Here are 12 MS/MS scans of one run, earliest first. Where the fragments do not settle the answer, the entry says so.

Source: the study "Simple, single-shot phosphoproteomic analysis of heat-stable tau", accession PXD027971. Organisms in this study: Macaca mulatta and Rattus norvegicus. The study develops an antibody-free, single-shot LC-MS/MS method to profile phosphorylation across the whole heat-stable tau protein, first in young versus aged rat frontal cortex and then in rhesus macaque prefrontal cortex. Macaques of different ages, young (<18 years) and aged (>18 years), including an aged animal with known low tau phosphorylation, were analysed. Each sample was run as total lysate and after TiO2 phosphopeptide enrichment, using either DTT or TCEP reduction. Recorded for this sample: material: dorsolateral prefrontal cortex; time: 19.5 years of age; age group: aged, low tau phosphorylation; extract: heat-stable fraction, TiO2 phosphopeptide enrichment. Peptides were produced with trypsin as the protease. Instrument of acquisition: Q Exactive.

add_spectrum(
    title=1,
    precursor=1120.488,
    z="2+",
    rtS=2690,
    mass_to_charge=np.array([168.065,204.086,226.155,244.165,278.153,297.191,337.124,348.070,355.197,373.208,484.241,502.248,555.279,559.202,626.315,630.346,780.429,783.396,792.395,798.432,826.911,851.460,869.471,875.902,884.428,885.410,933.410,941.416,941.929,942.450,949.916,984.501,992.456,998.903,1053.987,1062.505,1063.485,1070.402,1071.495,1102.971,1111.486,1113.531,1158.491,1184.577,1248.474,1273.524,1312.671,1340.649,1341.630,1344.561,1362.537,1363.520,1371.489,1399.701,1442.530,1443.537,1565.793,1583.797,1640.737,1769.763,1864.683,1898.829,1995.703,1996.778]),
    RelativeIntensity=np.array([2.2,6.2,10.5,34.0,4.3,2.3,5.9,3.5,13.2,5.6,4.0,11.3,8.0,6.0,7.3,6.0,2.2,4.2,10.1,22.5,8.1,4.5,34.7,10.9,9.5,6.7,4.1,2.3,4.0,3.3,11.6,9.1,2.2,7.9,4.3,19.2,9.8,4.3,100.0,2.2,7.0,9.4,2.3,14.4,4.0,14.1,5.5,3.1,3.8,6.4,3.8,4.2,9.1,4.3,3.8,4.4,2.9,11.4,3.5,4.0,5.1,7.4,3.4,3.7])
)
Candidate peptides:
1. AST[Phospho]DN[Deamidated]SPSSKAEDAPAKEEPK (0.90)
Monoisotopic mass: 2238.9529 Da
Share of listed intensity explained: 78%
Bond coverage: 12 of 20
Ions assigned: 226.155 (y2-H2O); 244.165 (y2); 297.191 (int PAK); 355.197 (y3-H2O); 373.208 (y3); 484.241 (y4-H2O); 502.248 (y4); 555.279 (int PAKEE); 559.202 (b6-H3PO4); 630.346 (y5); 780.429 (y7-H2O); 783.396 (y15-H2O 2+); 792.395 (y15 2+); 798.432 (y7); 826.911 (y16-H2O 2+); 851.460 (y8-H2O); 869.471 (y8); 884.428 (y17-H2O 2+); 941.929 (y18-H2O 2+); 949.916 (b19-H3PO4 2+); 984.501 (y9); 992.456 (y19-H3PO4 2+); 998.903 (b19 2+); 1071.495 (precursor-H3PO4 2+); 1111.486 (precursor-H2O 2+); 1113.531 (y10); 1158.491 (b12-H3PO4); 1184.577 (y11); 1273.524 (b13-H3PO4); 1312.671 (y12); 1344.561 (b14-H3PO4); 1371.489 (b13); 1399.701 (y13); 1442.530 (b14); 1443.537 (b14 13C); 1565.793 (y15-H2O); 1583.797 (y15); 1640.737 (b17-H3PO4); 1769.763 (b18-H3PO4); 1898.829 (b19-H3PO4); 1996.778 (b19)

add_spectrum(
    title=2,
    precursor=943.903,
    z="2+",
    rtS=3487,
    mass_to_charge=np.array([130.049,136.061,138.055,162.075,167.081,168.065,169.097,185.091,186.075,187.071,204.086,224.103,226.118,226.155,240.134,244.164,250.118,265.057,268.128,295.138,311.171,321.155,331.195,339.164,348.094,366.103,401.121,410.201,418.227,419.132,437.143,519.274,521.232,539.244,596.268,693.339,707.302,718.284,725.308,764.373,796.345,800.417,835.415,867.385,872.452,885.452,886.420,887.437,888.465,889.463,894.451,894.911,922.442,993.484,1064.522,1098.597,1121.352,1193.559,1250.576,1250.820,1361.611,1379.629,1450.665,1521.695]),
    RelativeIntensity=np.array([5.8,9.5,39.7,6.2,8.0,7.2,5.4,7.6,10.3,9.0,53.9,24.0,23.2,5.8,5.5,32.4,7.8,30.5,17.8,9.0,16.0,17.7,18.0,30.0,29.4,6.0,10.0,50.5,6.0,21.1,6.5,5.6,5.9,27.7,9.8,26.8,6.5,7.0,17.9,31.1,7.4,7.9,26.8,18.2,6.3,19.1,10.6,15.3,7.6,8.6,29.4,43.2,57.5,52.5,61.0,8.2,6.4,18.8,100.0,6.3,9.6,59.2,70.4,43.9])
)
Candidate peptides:
1. S[Phospho]PTAAEGEAASAASSTSSPK (0.99)
Monoisotopic mass: 1885.7942 Da
Share of listed intensity explained: 71%
Bond coverage: 16 of 19
Organism: Macaca mulatta
Ions assigned: 167.081 (b2-H3PO4); 185.091 (int SP); 187.071 (int EG); 226.155 (y2-H2O); 244.164 (y2); 265.057 (b2); 268.128 (b3-H3PO4); 331.195 (y3); 339.164 (b4-H3PO4); 348.094 (b3-H2O); 366.103 (b3); 410.201 (b5-H3PO4); 418.227 (y4); 419.132 (b4-H2O); 437.143 (b4); 519.274 (y5); 539.244 (b6-H3PO4); 596.268 (b7-H3PO4); 693.339 (y7); 725.308 (b8-H3PO4); 764.373 (y8); 796.345 (b9-H3PO4); 835.415 (y9); 867.385 (b10-H3PO4); 894.911 (precursor-H3PO4 2+); 922.442 (y10); 993.484 (y11); 1064.522 (y12); 1193.559 (y13); 1250.576 (y14); 1361.611 (y15-H2O); 1379.629 (y15); 1450.665 (y16); 1521.695 (y17)

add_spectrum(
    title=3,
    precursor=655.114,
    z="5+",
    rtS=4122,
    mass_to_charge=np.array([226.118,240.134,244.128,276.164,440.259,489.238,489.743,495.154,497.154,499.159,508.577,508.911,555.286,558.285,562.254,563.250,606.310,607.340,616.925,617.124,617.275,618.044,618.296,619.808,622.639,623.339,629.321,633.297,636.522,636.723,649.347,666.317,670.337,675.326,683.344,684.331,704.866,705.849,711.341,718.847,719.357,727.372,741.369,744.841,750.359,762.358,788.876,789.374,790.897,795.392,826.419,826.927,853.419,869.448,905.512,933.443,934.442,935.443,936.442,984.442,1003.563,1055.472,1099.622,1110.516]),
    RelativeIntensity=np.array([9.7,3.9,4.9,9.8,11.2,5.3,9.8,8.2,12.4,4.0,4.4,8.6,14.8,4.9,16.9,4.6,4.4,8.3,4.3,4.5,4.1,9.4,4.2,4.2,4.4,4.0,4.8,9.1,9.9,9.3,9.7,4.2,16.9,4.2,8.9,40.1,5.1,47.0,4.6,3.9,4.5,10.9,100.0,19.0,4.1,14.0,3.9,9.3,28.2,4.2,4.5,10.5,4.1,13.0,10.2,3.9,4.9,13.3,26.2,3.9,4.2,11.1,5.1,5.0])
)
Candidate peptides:
1. TAAKGEAAAERPGEAAVAS[Phospho]SPSKANGQEN[Deamidated]GHVK (0.75)
2. TAAKGEAAAERPGEAAVASS[Phospho]PSKANGQENGHVK selected as M+1 (0.05)
Ions assigned for the leading candidate: 226.118 (b3-H2O); 244.128 (b3); 440.259 (y4); 555.286 (y5); 558.285 (b6); 629.321 (b7); 666.317 (y6-H2O); 670.337 (b14 2+); 675.326 (y13-NH3 2+); 684.331 (y6); 705.849 (b15 2+); 741.369 (b16 2+); 790.897 (b17 2+); 826.419 (b18 2+)

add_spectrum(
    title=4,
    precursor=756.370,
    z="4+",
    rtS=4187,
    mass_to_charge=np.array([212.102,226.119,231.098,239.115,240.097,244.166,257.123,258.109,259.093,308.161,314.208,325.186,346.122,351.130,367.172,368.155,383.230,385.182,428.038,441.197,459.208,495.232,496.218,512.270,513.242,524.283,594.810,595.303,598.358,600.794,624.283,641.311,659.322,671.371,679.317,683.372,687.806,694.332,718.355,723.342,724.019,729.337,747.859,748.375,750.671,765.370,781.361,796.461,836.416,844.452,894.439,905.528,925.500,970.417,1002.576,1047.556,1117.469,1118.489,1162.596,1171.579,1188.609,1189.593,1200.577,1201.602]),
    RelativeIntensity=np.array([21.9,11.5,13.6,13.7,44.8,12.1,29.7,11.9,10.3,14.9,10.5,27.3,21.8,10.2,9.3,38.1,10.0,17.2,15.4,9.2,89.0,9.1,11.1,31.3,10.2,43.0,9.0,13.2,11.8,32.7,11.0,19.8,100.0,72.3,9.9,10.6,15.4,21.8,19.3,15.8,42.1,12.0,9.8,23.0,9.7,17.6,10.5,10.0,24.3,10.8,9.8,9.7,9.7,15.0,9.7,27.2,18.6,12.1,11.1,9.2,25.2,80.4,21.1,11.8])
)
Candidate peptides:
1. QQQQQQQQQQQQGHKDPAAHPEGQLK selected as M+1 (0.65)
Ions assigned: 239.115 (b2-H2O); 240.097 (b2-NH3); 257.123 (b2); 367.172 (b3-H2O); 368.155 (b3-NH3); 385.182 (b3); 495.232 (b4-H2O); 496.218 (b4-NH3); 513.242 (b4); 524.283 (y10 2+); 671.371 (y6); 1047.556 (y10); 1162.596 (y11)

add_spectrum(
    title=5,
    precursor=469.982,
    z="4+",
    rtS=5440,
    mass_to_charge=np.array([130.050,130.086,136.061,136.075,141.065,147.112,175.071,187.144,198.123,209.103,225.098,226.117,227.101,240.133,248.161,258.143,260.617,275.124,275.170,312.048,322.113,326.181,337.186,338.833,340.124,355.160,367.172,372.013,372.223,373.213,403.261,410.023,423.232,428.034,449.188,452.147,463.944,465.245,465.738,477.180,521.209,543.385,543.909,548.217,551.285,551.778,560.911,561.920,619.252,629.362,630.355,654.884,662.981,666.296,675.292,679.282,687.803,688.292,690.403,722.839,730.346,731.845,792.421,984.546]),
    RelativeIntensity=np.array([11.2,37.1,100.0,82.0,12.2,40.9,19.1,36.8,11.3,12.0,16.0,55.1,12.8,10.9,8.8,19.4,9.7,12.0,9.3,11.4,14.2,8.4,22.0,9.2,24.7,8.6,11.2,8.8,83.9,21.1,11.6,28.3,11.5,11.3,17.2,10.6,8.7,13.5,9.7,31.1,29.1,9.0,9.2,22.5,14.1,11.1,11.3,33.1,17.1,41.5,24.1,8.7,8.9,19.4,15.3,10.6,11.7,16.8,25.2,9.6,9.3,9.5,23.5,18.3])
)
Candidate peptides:
1. DSHHAAR[Deamidated]TAHYGSLPQK (0.60)
2. DSHHAARTAHYGSLPQK selected as M+1 (0.35)
Ions assigned for the leading candidate: 130.086 (y1-NH3); 136.075 (imm. Y); 147.112 (y1); 175.071 (a2); 198.123 (int PQ-CO); 209.103 (int HA); 225.098 (int SH); 226.117 (int PQ); 258.143 (y2-NH3); 275.124 (int HH); 275.170 (y2); 322.113 (b3-H2O); 340.124 (b3); 372.223 (y3); 449.188 (a4); 465.245 (y8 2+); 477.180 (b4); 548.217 (b5); 551.285 (y10 2+); 619.252 (b6); 629.362 (y6); 687.803 (b13-H2O 2+); 688.292 (b13-NH3 2+); 792.421 (y7)

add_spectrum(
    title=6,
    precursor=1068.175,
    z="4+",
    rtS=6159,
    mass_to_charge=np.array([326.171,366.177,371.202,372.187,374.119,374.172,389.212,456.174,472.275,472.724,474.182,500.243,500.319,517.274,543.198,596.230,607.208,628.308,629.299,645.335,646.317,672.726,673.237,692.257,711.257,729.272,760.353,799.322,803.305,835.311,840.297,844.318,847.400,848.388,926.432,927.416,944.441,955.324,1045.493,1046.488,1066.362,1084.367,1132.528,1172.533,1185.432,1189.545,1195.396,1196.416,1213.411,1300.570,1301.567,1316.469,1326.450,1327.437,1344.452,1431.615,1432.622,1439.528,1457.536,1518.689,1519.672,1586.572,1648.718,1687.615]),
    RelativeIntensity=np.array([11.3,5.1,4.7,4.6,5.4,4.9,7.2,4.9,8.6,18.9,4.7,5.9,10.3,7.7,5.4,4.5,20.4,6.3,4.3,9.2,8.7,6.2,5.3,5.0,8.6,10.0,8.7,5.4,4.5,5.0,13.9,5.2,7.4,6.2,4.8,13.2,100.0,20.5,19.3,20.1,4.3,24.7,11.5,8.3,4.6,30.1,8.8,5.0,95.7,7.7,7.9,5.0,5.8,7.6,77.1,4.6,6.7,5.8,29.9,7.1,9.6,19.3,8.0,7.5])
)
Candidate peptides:
1. DLHDDDEDEEMLETADGESMNTEESNQGSTPSDQQQNK selected as M+1 (0.50)
2. DLHDDDEDEEMLETADGESMNTEESN[Deamidated]QGSTPSDQQQNK (0.25)
3. DLHDDDEDEEMLETADGESMNTEESNQ[Deamidated]GSTPSDQQQNK (0.10)
Organism: Macaca mulatta
Ions assigned for the leading candidate: 366.177 (b3); 371.202 (y3-H2O); 372.187 (y3-NH3); 374.119 (int EDE); 374.172 (int EML); 389.212 (y3); 472.724 (y8 2+); 474.182 (int NTEE); 500.243 (y4-NH3); 517.274 (y4); 596.230 (b5); 607.208 (b10 2+); 628.308 (y5-NH3); 645.335 (y5); 672.726 (b11 2+); 711.257 (b6); 729.272 (b12 2+); 760.353 (y6); 835.311 (b14-H2O 2+); 840.297 (b7); 844.318 (b14 2+); 847.400 (y7); 926.432 (y8-H2O); 927.416 (y8-NH3); 944.441 (y8); 955.324 (b8); 1045.493 (y9); 1046.488 (y9 13C); 1066.362 (b9-H2O); 1084.367 (b9); 1132.528 (y10); 1172.533 (y11-NH3); 1189.545 (y11); 1195.396 (b10-H2O); 1213.411 (b10); 1300.570 (y12-NH3); 1301.567 (y12-NH3 13C); 1326.450 (b11-H2O); 1344.452 (b11); 1439.528 (b12-H2O); 1457.536 (b12); 1518.689 (y14); 1586.572 (b13); 1687.615 (b14)

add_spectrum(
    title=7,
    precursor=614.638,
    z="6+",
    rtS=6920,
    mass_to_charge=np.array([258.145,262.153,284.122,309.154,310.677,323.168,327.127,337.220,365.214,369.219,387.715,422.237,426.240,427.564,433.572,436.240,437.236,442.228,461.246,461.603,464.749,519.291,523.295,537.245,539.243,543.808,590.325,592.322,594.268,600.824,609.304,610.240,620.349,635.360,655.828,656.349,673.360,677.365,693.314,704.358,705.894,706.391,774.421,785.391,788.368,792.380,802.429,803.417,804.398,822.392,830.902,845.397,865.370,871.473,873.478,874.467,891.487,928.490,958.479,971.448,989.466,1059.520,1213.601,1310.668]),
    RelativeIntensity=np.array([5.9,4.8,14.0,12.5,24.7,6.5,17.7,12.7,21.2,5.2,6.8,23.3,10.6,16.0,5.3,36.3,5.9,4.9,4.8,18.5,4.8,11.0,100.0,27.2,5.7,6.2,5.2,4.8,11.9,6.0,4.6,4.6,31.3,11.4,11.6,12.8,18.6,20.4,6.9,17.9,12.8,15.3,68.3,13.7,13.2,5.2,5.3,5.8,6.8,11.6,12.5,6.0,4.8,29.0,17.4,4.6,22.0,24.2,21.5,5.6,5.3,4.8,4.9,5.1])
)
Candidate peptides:
1. EKVVS[Phospho]PPATPDNPADSPAPGPLGPPGPMGPPGPPGPPR selected as M+1 (0.85)
Monoisotopic mass: 3680.7698 Da
Share of listed intensity explained: 66%
Bond coverage: 14 of 37
Ions assigned: 258.145 (b2); 262.153 (y5 2+); 284.122 (int PAD); 309.154 (int GPPG); 310.677 (y6 2+); 323.168 (int PAPG); 327.127 (int PDN); 365.214 (int PGPL); 369.219 (y3); 387.715 (y8 2+); 422.237 (int PGPLG); 426.240 (y4); 436.240 (y9 2+); 464.749 (y10 2+); 519.291 (int PGPLGP); 523.295 (y5); 537.245 (int PPGPMG); 539.243 (int PADSPA); 609.304 (b12-H3PO4 2+); 610.240 (int PDNPAD); 620.349 (y6); 655.828 (y14 2+); 677.365 (y7); 704.358 (y15 2+); 774.421 (y8); 871.473 (y9); 891.487 (b9-H3PO4); 928.490 (y10); 971.448 (b9-H2O); 989.466 (b9); 1059.520 (y11); 1213.601 (y13); 1310.668 (y14)

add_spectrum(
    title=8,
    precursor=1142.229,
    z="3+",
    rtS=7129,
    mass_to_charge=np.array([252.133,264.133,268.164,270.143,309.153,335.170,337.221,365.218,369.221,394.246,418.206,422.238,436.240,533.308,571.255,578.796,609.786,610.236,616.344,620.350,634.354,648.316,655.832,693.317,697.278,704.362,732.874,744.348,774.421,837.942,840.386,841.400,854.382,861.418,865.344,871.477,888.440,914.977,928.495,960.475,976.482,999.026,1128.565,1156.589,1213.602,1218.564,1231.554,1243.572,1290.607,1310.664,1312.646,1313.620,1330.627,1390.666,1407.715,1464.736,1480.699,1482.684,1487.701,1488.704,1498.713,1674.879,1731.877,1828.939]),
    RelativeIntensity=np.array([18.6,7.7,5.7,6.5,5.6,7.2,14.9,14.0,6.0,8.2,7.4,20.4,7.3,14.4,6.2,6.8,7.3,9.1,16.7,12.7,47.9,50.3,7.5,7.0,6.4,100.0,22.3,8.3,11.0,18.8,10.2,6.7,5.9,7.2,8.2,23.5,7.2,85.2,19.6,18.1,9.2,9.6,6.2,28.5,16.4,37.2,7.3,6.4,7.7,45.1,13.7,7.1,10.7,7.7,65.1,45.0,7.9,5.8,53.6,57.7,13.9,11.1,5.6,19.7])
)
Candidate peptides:
1. VVS[Phospho]PPATPDNPADSPAPGPLGPPGPMGPPGPPGPPR (0.75)
2. VVSPPAT[Phospho]PDNPADSPAPGPLGPPGPMGPPGPPGPPR (0.10)
The fragments leave the site open.
Ions assigned for the leading candidate: 252.133 (int PGP); 268.164 (b3-H3PO4); 270.143 (int PAT); 309.153 (int GPPG); 365.218 (b4-H3PO4); 369.221 (y3); 422.238 (int PGPLG); 436.240 (y9 2+); 533.308 (b6-H3PO4); 578.796 (y12 2+); 620.350 (y6); 634.354 (b7-H3PO4); 655.832 (y14 2+); 704.362 (y15 2+); 732.874 (y16 2+); 774.421 (y8); 837.942 (y18 2+); 871.477 (y9); 914.977 (y20 2+); 928.495 (y10); 960.475 (b10-H3PO4); 999.026 (y22 2+); 1128.565 (b12-H3PO4); 1156.589 (y12); 1213.602 (y13); 1243.572 (b13-H3PO4); 1310.664 (y14); 1330.627 (b14-H3PO4); 1390.666 (y15-NH3); 1407.715 (y15); 1464.736 (y16); 1498.713 (b16-H3PO4); 1674.879 (y18); 1731.877 (y19); 1828.939 (y20)

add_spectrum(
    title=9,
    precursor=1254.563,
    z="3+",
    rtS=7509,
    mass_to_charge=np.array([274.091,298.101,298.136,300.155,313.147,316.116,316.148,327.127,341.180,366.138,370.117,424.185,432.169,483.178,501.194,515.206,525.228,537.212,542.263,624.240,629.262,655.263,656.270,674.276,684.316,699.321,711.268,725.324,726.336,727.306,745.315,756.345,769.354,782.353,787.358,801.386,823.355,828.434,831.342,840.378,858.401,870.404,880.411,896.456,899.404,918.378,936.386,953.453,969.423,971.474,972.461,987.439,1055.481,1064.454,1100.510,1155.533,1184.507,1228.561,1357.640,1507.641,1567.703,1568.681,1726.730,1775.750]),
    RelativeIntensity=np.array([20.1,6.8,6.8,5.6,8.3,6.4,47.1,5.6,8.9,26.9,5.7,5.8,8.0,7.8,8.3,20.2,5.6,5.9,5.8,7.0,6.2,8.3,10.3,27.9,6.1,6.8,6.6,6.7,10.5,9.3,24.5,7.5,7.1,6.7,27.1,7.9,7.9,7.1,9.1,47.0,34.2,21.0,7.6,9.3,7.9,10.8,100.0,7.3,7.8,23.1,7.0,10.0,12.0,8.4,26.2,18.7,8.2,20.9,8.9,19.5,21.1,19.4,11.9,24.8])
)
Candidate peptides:
1. LAGDMGELALEGAEGQVEGSAPDKEAGNQPQSSDGTASS selected as M+1 (0.85)
Monoisotopic mass: 3759.6653 Da
Share of listed intensity explained: 50%
Bond coverage: 14 of 38
Organism: Macaca mulatta
Ions assigned: 300.155 (int GEL); 313.147 (int PQS); 341.180 (int PDK); 515.206 (int PQSSD); 537.212 (y6); 624.240 (y7); 656.270 (b7-H2O); 674.276 (b7); 711.268 (y8); 769.354 (b8-H2O); 782.353 (y16 2+); 787.358 (b8); 831.342 (y17-NH3 2+); 840.378 (b9-H2O); 858.401 (b9); 918.378 (y10-H2O); 936.386 (y10); 953.453 (b10-H2O); 971.474 (b10); 1064.454 (y11); 1100.510 (b11); 1228.561 (b13); 1357.640 (b14); 1775.750 (y18)

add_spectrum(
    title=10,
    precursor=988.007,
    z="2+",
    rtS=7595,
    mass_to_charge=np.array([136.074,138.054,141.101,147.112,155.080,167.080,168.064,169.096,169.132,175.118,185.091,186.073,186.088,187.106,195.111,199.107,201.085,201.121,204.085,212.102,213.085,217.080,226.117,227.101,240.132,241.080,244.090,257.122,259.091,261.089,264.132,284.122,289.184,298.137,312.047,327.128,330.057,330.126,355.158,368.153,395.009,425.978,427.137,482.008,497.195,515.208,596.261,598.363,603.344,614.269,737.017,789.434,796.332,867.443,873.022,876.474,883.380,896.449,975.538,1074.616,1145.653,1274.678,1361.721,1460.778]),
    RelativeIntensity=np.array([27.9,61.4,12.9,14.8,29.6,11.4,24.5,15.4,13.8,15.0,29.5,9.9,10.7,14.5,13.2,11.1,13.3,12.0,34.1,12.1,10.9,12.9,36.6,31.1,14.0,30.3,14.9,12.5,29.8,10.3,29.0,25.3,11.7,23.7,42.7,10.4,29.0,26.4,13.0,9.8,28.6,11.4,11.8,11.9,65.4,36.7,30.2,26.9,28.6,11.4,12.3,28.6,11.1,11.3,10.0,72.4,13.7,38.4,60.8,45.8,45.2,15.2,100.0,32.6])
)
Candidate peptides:
1. EQ[Deamidated]ANAVSEAVVSSVNTVAAK (0.98)
Monoisotopic mass: 1973.9906 Da
Share of listed intensity explained: 51%
Bond coverage: 13 of 19
Ions assigned: 147.112 (y1); 169.096 (int VS-H2O); 186.088 (int AN); 187.106 (int VS); 201.085 (int Q[Deamidated]A); 201.121 (y2-NH3); 217.080 (int SE); 241.080 (b2-H2O); 257.122 (int ANA); 259.091 (b2); 289.184 (y3); 330.126 (b3); 427.137 (b4-NH3); 497.195 (b5-H2O); 515.208 (b5); 596.261 (b6-H2O); 603.344 (y6); 614.269 (b6); 789.434 (y8); 876.474 (y9); 883.380 (b9-H2O); 975.538 (y10); 1074.616 (y11); 1145.653 (y12); 1274.678 (y13); 1361.721 (y14); 1460.778 (y15)

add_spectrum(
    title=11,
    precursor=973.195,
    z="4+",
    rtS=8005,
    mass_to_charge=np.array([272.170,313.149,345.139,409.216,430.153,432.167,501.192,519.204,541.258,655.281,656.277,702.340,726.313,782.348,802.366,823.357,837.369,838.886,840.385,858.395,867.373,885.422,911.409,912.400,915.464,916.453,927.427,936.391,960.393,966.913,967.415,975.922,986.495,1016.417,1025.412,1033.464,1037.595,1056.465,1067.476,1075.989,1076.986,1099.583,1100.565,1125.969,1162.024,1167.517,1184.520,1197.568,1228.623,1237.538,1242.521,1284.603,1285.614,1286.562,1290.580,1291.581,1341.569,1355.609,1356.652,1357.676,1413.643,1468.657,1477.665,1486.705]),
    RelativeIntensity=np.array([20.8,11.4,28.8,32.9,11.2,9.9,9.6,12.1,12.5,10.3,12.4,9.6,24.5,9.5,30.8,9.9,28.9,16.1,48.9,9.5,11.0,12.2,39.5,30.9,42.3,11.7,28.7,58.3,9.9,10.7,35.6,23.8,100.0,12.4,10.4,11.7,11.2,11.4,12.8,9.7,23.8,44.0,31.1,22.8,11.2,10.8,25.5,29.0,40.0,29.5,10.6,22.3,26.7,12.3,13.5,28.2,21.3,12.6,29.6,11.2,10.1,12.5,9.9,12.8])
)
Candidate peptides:
1. KLAGDMGELALEGAEGQVEGSAPDKEAGNQPQSSDGTASS selected as M+1 (0.30)
2. KLAGDMGELALEGAEGQ[Deamidated]VEGSAPDKEAGNQPQSSDGTASS (0.10)
The extra dalton could be deamidation or an isotope peak.
Ions assigned for the leading candidate: 313.149 (int PQS); 345.139 (int EGSA); 519.204 (y6-H2O); 541.258 (int PDKEA); 782.348 (y16 2+); 802.366 (b8); 885.422 (b27 3+); 915.464 (b9); 936.391 (y10); 967.415 (y20 2+); 986.495 (b10); 1099.583 (b11); 1228.623 (b12)

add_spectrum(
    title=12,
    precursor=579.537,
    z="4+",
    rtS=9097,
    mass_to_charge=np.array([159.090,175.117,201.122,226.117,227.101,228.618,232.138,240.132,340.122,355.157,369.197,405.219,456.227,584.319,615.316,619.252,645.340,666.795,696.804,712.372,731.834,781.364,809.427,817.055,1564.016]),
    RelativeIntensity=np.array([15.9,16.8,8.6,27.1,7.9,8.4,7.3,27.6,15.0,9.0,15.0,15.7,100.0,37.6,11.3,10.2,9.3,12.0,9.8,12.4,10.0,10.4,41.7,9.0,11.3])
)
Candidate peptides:
1. DSHHAARTAHYGSLPQKSHGR selected as M+2 (0.99)
Monoisotopic mass: 2312.1271 Da
Share of listed intensity explained: 71%
Bond coverage: 10 of 20
Ions assigned: 175.117 (y1); 201.122 (int SL); 226.117 (int PQ); 228.618 (y4 2+); 232.138 (y2); 340.122 (b3); 369.197 (y3); 405.219 (y7 2+); 456.227 (y4); 584.319 (y5); 615.316 (y11 2+); 619.252 (b6); 712.372 (y6); 809.427 (y7)